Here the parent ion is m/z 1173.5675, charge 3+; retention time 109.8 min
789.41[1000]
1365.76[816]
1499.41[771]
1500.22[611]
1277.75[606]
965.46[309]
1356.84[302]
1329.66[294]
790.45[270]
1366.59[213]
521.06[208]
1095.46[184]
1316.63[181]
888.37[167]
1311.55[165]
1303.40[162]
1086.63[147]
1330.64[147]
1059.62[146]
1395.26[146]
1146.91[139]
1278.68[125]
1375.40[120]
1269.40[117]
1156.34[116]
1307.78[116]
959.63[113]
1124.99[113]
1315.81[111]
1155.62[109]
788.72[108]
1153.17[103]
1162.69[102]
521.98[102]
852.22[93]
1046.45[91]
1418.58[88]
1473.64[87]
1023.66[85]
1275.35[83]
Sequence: FHTSTYDLPGPEGAGPFEASQPADSAVPATSGK(tmt)
Assignment confidence: 90%
Mods: a TMT 6/10/11-plex tag on K33; Molecular formula: C153[13C]4H233N38[15N]O53; Monoisotopic mass: 3517.6840 Da; Error: -1.0 ppm; Cleavages seen: 7 of 32; Organism: Homo sapiens; Stretches of unproven order: F1-D7, P9-A14, G15-Q21, P22-D24, A26-V27, P28-K33
Marked peaks: y6 (789.41), y6+i (790.45), b7 (852.22), y7 or b17(2+) (888.37), y8 (959.63), b8 (965.46), y19(2+) (1023.66), y9 (1046.45), b21-18(2+) (1086.63), b21(2+) (1095.46), y25(2+) (1277.75), y12 (1329.66), y12+i (1330.64), b27-18(2+) (1356.84), b27(2+) (1365.76), b14 (1473.64)

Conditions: The biological source of the sample is Homo sapiens. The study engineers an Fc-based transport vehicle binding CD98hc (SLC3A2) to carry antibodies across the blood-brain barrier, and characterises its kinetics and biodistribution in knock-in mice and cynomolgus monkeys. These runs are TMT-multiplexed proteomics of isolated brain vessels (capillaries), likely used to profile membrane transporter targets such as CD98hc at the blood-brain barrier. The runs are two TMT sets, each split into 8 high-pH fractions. Proteolysis: trypsin. Data were collected with CID fragmentation on Orbitrap Fusion. Fragment m/z values are accurate only to about 0.5.